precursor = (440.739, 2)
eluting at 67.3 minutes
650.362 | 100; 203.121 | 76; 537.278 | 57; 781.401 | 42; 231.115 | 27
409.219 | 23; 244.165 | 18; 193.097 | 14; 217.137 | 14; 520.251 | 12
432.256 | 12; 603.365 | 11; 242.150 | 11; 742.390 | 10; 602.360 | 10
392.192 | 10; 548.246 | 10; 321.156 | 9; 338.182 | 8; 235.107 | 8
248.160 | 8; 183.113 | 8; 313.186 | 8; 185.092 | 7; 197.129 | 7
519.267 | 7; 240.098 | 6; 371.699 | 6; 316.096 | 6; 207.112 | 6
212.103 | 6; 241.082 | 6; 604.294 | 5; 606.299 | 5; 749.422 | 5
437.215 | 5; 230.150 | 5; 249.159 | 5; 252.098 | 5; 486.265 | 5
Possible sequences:
1) VMIQAYR (99%)
PTMs: none
Formula: C39H65N11O10S
Intensity explained: 67%
Bonds covered: 5 of 6
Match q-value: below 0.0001
Source protein: 4-hydroxy-3-methylbut-2-en-1-yl diphosphate synthase (flavodoxin) (ispG, Q8KG23)
Order not shown by the fragments: Y6-R7
Peaks accounted for:
650.362	y5
203.121	a2
537.278	y4
781.401	y6
231.115	b2
409.219	y3
520.251	y4-NH3
242.150	int IQ
392.192	y3-NH3
321.156	y2-NH3
338.182	y2
235.107	int AY
313.186	int IQA
519.267	y4-H2O
207.112	int AY-CO

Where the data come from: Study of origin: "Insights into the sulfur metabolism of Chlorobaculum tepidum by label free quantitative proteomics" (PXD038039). The origin of the sample is Chlorobaculum tepidum TLS. Experimental condition: material: whole cell lysate; time: 40 hours post incubation. The enzyme used for digestion was trypsin. Frag. method: HCD.